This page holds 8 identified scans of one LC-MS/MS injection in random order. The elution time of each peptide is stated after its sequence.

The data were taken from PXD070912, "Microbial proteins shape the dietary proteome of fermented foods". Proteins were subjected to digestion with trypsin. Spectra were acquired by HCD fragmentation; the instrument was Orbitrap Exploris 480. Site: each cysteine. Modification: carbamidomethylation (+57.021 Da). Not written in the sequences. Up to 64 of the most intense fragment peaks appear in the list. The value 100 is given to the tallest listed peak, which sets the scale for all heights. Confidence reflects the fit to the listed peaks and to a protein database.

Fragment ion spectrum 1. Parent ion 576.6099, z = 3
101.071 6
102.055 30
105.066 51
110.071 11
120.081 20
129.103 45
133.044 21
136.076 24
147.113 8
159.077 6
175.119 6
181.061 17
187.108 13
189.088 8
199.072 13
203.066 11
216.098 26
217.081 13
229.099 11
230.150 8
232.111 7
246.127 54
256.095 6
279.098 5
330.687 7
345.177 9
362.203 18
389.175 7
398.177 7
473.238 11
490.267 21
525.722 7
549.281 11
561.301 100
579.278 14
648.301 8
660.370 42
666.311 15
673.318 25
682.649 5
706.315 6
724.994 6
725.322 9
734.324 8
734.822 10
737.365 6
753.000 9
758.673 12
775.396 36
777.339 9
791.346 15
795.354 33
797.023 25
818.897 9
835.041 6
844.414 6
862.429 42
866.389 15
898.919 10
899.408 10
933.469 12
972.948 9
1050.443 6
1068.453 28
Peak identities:
101.071: imm. Q
102.055: imm. E
129.103: y1-18
136.076: imm. Y
147.113: y1
159.077: internal-AS
189.088: internal-SE-28
199.072: internal-SE-18
203.066: internal-SD
216.098: internal-NT
217.081: internal-SE
230.150: b2
279.098: internal-DY
330.687: y6^2+
345.177: b3
362.203: y3
389.175: b7-18^2+
398.177: b7^2+
473.238: y4-17
490.267: y4
525.722: b10-18^2+
561.301: y5
579.278: b5
648.301: b6-18
660.370: y6
666.311: b6
775.396: y7
777.339: b7-18
795.354: b7
844.414: y8-18
862.429: y8
866.389: b8
933.469: y9
1050.443: b10-18
1068.453: b10
Candidate: TKDYASEASDVAQNTK
Confidence in the match: 0.99
Retention time: 41.6 min

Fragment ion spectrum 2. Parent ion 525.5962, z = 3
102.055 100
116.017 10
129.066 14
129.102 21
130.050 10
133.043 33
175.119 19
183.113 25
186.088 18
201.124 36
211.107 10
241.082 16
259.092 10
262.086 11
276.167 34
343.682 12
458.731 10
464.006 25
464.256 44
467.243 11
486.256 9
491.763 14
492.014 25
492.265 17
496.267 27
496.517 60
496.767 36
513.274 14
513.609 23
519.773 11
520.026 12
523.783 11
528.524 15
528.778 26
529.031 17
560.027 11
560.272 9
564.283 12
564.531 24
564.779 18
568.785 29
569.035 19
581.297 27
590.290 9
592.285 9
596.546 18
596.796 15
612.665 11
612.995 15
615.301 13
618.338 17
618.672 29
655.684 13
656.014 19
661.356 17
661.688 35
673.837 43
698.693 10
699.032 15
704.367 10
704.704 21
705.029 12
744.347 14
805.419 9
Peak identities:
102.055: a1
175.119: y1
201.124: a2
211.107: b2-18
276.167: y2
458.731: y8-17^2+
467.243: y8^2+
523.783: y9^2+
581.297: y10^2+
590.290: y5
673.837: y12^2+
805.419: y7
Candidate: EVGQDIQSKAQDTR
Confidence in the match: 0.99
Retention time: 36.9 min

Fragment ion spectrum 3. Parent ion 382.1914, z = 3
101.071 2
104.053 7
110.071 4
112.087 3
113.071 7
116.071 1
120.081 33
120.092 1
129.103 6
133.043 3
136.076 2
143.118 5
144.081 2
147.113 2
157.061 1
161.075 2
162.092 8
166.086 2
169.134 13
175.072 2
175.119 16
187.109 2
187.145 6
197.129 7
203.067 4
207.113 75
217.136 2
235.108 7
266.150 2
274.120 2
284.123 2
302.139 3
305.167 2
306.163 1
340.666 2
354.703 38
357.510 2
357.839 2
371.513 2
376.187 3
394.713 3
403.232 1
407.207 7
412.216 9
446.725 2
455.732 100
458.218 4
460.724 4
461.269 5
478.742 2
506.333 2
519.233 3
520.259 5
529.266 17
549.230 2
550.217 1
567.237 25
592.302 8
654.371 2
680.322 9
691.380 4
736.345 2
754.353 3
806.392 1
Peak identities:
104.053: imm. M
112.087: imm. R-17
120.081: imm. F
175.072: internal-SD-28
175.119: y1
203.067: internal-SD
207.113: a2
235.108: b2
305.167: y4^2+
354.703: y5^2+
376.187: p-18^3+
412.216: y6^2+
446.725: y7-18^2+
455.732: y7^2+
520.259: y8-18^2+
529.266: y8^2+
592.302: y4-17
806.392: y6-17
Candidate: SFSDVMFRR
Confidence in the match: 0.99
Retention time: 57.0 min

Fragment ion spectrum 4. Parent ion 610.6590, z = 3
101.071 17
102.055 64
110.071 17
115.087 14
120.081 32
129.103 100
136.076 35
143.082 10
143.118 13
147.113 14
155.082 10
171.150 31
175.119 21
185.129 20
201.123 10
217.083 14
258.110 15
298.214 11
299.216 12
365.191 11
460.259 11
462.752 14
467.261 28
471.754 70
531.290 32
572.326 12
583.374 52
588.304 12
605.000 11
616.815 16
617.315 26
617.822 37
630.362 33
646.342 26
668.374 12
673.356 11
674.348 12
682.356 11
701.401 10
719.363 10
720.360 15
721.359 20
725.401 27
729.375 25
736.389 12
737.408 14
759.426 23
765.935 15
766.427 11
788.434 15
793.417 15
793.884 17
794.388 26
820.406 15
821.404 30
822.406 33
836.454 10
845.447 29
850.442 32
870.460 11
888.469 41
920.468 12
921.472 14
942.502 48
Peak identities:
102.055: imm. E
175.119: y1
462.752: y9-18^2+
471.754: y9^2+
531.290: y4
630.362: y5
646.342: b6
701.401: y6
759.426: b7
788.434: y7
845.447: y8
870.460: b8-18
888.469: b8
942.502: y9
Candidate: KTSLSELEPGSAVNLER
Confidence in the match: 0.99
Retention time: 60.8 min

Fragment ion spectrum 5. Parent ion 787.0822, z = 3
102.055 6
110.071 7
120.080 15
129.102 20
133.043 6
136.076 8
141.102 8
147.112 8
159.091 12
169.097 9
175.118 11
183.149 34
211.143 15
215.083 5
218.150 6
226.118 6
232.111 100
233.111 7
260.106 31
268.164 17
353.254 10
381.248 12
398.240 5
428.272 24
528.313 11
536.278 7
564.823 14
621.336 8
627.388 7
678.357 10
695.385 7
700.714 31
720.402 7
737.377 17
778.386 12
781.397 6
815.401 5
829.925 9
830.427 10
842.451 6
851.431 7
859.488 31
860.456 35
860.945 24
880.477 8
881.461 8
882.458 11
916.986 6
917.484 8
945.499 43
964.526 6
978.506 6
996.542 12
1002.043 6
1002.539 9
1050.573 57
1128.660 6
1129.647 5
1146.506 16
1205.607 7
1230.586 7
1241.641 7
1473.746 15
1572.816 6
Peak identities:
110.071: imm. H
120.080: imm. F
129.102: y1-18
133.043: a1
147.112: y1
183.149: internal-PI-28
211.143: internal-PI
218.150: y2
232.111: a2
260.106: b2
268.164: internal-PIG
381.248: internal-PIGL
528.313: internal-PIGLF
627.388: internal-PIGLFV
700.714: y20^3+
737.377: y14^2+
781.397: p-17^3+
842.451: y9-17
851.431: y16-18^2+
859.488: y9
860.456: y16^2+
916.986: y17^2+
917.484: y17^2+ 13C
945.499: y18^2+
978.506: b18^2+
996.542: y10
1002.043: y19^2+
1002.539: y19^2+ 13C
1050.573: y20^2+
1473.746: y14
1572.816: y15
Candidate: CVPIGLFVGFCIHPTGLSSVAK
Confidence in the match: 0.99
Retention time: 102.7 min

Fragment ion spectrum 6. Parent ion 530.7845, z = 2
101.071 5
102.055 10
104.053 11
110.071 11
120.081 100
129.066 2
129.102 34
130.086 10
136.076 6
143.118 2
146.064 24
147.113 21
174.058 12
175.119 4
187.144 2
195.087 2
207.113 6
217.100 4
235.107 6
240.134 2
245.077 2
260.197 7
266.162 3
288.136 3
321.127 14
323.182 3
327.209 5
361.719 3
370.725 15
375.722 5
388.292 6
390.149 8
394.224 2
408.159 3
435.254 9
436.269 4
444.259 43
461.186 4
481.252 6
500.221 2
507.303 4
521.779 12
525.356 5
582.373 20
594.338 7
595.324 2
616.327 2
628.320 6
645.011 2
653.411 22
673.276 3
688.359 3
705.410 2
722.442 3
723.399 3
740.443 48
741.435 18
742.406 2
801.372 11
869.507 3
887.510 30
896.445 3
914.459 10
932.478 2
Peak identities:
101.071: internal-AG-28
104.053: imm. M
110.071: imm. H
120.081: imm. F
129.066: internal-AG
129.102: y1-18
130.086: y1-17
146.064: a1
147.113: y1
174.058: b1
195.087: internal-GH
207.113: internal-FS-28
217.100: internal-FS-18
235.107: internal-FS
260.197: y2
266.162: internal-HK
321.127: b2
323.182: internal-GHK
327.209: y6^2+
361.719: y7-18^2+
370.725: y7^2+
388.292: y3
390.149: b3-18
408.159: b3
435.254: y8-18^2+
436.269: internal-GHKI
444.259: y8^2+
461.186: b4-18
521.779: p-18^2+
525.356: y4
582.373: y5
653.411: y6
673.276: b6
740.443: y7
801.372: b7
869.507: y8-18
887.510: y8
896.445: b8-18
914.459: b8
Candidate: [Acetyl]-MFSAGHKIK
Confidence in the match: 0.99
Retention time: 44.4 min

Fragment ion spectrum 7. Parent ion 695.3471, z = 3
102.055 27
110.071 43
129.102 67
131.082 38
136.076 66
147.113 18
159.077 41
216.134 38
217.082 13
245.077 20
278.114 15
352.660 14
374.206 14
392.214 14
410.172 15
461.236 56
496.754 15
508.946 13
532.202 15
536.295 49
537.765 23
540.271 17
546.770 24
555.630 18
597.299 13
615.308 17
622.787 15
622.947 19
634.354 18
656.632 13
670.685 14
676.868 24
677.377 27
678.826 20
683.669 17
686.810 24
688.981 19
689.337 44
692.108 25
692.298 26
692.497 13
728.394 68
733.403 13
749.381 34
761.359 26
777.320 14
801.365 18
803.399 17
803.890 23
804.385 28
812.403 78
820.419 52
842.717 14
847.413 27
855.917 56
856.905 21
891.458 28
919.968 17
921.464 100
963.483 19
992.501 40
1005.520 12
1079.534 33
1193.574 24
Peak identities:
129.102: y1-18
131.082: a2
136.076: imm. Y
147.113: y1
159.077: b2
216.134: y2-18
278.114: internal-YN
374.206: b4
392.214: y4
461.236: b5
496.754: y10^2+
537.765: b11-18^2+
540.271: y11^2+
546.770: b11^2+
615.308: b7
634.354: y6
678.826: y13^2+
689.337: p-18^3+
728.394: b8
749.381: y7
803.890: y16-17^2+
804.385: y16-17^2+ 13C
812.403: y16^2+
820.419: y8
847.413: y17-17^2+
855.917: y17^2+
891.458: b9
919.968: y18^2+
921.464: y9
963.483: y19^2+
992.501: y10
1079.534: y11
1193.574: y12
Candidate: SASKSPGIYNSATADNKTGSK
Confidence in the match: 0.99
Retention time: 33.9 min

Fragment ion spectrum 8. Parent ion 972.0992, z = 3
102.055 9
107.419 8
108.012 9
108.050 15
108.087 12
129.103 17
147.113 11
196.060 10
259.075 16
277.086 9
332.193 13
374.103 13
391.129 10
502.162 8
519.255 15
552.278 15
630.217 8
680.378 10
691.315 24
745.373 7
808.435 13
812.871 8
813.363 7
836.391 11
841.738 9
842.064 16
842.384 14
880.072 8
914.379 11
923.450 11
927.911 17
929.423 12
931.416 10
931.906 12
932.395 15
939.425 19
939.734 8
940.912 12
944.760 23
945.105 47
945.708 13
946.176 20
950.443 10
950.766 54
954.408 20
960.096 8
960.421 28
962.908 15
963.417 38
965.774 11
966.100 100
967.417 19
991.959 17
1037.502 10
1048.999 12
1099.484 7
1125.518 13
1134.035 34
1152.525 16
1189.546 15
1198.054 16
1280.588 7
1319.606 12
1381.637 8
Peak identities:
102.055: a1
129.103: y1-18
147.113: y1
259.075: b2-18
277.086: b2
332.193: y4
374.103: b3-18
391.129: internal-M[Oxidation]DQ
502.162: b4-18
519.255: y10^2+
552.278: y6
630.217: b5-18
680.378: y7
691.315: y13^2+
808.435: y8
812.871: y15^2+
880.072: y24^3+
914.379: b8-18
923.450: y9
927.911: y17^2+
950.766: p-64^3+
966.100: p-18^3+
991.959: y18^2+
1037.502: y10
1125.518: y21-17^2+
1134.035: y21^2+
1152.525: y11
1189.546: y22-17^2+
1198.054: y22^2+
1280.588: y12
1319.606: y24^2+
1381.637: y13
Candidate: EM[Oxidation]DQQGNLKTENETQDNDQKGYGGAK
Confidence in the match: 0.99
Retention time: 34.1 min